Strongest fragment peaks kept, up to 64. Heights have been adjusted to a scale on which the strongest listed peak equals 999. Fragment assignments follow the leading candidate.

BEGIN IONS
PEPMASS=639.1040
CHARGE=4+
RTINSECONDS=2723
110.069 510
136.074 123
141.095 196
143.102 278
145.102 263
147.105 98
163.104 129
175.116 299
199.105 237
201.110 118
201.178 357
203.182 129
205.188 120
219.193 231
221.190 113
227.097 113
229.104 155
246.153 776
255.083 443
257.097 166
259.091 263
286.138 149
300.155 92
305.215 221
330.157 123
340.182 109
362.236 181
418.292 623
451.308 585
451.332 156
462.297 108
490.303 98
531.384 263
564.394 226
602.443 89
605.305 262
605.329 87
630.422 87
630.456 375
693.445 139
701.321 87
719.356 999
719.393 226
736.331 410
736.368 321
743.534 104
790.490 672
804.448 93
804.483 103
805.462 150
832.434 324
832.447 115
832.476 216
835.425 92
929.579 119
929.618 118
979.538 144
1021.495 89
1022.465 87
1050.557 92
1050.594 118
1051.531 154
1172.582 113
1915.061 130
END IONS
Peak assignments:
- y2, 564.394
- y3, 693.445
- y4, 790.490
- b1, 362.236
- b3, 605.329
- b4, 719.356
- b5, 832.447
- b7, 1050.557
- a2, 462.297
- a5, 804.448
- intact tag, 305.215
ID: (itraq8)-GQDNIFAIGDITDVPEIK(itraq8) (0.90)
Modified residues: an iTRAQ 8-plex tag on the N-terminus and an iTRAQ 8-plex tag on K18; Elemental formula: C100[13C]14H185N27[15N]2O36; Matched intensity: 21%; Bond coverage: 8 of 17; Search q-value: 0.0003

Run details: Organism(s): Arachis hypogaea. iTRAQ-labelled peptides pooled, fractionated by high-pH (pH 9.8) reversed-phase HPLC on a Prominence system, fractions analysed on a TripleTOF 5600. Experimental condition: run type: fraction series; material: shell; extract: high-pH reversed-phase peptide fraction; itraq channels: mixed treatment conditions. Peptides were produced with trypsin as the protease. The spectra were recorded on TripleTOF 5600.